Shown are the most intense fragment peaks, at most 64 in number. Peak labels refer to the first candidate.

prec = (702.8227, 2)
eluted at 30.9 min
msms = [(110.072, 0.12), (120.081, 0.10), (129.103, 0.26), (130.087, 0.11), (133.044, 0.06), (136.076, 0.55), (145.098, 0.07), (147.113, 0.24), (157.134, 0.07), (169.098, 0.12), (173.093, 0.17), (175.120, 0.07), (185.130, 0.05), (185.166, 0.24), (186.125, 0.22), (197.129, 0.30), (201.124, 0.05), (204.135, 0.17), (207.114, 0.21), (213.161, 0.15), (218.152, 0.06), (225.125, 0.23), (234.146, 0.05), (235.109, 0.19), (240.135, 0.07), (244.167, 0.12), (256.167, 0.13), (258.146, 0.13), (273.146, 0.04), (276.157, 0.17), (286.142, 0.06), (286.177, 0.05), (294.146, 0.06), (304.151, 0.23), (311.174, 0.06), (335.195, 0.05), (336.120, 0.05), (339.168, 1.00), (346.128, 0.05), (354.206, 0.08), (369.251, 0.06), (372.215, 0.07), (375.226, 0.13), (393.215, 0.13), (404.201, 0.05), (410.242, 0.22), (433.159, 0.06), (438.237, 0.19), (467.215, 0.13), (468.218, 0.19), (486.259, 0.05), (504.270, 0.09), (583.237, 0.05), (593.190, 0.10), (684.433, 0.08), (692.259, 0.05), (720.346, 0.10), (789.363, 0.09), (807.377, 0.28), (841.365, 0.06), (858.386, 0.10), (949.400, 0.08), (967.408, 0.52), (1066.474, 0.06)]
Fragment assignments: 147.113 is y1, 276.157 is y2, 375.226 is y3, 504.270 is y4, 720.346 is y6, 807.377 is y7, 967.408 is y8, 1066.474 is y9, 225.125 is b2, 339.168 is b3, 438.237 is b4, 129.103 is y1-H2O, 130.087 is y1-NH3, 258.146 is y2-H2O, 486.259 is y4-H2O, 789.363 is y7-H2O, 949.400 is y8-H2O, 207.114 is b2-H2O, 197.129 is a2, 311.174 is a3, 410.242 is a4, 346.128 is int SEE, 433.159 is int SSEE, 133.044 is Imm-C(cam)
Interpretation: (-17.03)-QLNVC(+57.02)SSEEVEK - very high
Formula: C57H93N15O24S
Error: +5.0 ppm
Backbone bonds with an ion: 9 of 11
Measured neutral mass: 1403.631 Da
Order not shown by the fragments: Q1-L2, S7-E8

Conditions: Source species: Homo sapiens. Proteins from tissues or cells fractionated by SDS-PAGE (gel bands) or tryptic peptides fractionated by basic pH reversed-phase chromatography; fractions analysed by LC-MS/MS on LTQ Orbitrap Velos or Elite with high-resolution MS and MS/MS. Experimental condition: clinical group: histologically normal; time: adult; material: liver; extract: basic reversed-phase peptide fractionation; method: basic reversed-phase fractionation, LTQ Orbitrap Velos; fraction: 07. The method of fragmentation was HCD.